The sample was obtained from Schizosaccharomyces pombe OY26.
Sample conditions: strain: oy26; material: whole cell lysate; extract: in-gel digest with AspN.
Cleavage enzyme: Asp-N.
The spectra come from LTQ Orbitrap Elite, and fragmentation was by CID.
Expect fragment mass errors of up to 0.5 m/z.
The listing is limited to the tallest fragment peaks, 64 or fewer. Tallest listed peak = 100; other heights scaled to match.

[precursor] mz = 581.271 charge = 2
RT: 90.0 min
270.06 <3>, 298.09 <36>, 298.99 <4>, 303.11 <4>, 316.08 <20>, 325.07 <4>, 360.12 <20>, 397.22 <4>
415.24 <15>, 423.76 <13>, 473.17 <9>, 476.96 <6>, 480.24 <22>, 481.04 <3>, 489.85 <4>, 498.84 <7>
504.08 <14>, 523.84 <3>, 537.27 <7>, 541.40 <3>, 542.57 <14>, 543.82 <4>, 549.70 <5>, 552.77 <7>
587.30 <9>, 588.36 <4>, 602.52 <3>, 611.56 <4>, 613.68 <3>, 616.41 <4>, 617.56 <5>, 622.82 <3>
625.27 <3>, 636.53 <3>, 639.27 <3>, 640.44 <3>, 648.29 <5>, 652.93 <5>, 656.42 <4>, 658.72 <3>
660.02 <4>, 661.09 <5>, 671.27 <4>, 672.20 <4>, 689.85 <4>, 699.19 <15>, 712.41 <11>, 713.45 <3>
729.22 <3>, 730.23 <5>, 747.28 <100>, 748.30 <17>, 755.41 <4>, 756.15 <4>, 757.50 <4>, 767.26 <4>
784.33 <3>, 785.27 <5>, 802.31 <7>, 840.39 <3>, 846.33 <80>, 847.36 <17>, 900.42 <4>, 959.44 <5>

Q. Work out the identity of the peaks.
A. 303.11 = y2; 360.12 = y3; 473.17 = y4; 587.30 = y5; 747.28 = y6; 846.33 = y7; 423.76 = y7 2+; 959.44 = y8; 480.24 = y8 2+; 316.08 = b3; 415.24 = b4; 802.31 = b7; 730.23 = y6-NH3; 298.09 = b3-H2O; 397.22 = b4-H2O; 671.27 = b6-H2O; 784.33 = b7-H2O; 785.27 = b7-NH3; 588.36 = y5 13C; 748.30 = y6 13C; 847.36 = y7 13C

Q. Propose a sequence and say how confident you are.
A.
1) DSIVC(+57.02)NIGHF 0.99

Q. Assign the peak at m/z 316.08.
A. At m/z 316.08 the ion is b3, which denotes the first 3 residues (DSI), charge 1+.

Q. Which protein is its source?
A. Adenosylhomocysteinase (pi047, O13639), residues 294 to 303.